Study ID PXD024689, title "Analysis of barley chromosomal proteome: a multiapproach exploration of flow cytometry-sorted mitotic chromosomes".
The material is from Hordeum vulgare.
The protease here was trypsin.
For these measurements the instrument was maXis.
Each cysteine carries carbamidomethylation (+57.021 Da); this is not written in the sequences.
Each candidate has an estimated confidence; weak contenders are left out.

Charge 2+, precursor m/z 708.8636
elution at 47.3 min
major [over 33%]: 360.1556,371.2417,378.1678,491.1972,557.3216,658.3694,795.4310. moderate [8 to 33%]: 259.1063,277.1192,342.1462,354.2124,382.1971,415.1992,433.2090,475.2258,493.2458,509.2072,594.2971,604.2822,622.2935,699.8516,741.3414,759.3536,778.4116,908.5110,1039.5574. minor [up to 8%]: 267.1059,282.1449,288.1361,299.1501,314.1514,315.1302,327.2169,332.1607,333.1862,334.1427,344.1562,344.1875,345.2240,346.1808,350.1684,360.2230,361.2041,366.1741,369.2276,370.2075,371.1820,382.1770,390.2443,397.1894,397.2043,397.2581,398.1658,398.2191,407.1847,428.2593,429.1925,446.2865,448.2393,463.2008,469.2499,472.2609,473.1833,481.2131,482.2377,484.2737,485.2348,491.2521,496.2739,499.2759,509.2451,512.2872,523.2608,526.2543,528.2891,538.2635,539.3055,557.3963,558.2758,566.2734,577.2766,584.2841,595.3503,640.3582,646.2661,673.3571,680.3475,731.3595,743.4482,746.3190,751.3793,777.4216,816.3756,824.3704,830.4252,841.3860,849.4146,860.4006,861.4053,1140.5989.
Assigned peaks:
* 371.2417 = y3
* 557.3216 = y4
* 658.3694 = y5
* 795.4310 = y6
* 398.2191 = y6 2+
* 908.5110 = y7
* 1039.5574 = y8
* 1140.5989 = y9
* 277.1192 = b2
* 378.1678 = b3
* 509.2072 = b4
* 622.2935 = b5
* 759.3536 = b6
* 860.4006 = b7
* 354.2124 = y3-NH3
* 640.3582 = y5-H2O
* 777.4216 = y6-H2O
* 259.1063 = b2-H2O
* 360.1556 = b3-H2O
* 491.1972 = b4-H2O
* 604.2822 = b5-H2O
* 741.3414 = b6-H2O
* 350.1684 = a3
* 481.2131 = a4
* 594.2971 = a5
* 731.3595 = a6
* 699.8516 = p-H2O 2+
* 288.1361 = internal TW
* 346.1808 = internal TML
Rank 1: EFTMLHTWPVR
Probability correct: 0.99
Formula: C66H97N17O16S | Calculated monoisotopic mass: 1415.7020 Da | Mass error: +7.5 ppm | Protein: V-type proton ATPase catalytic subunit A (Q40002) | Position in protein: 161-171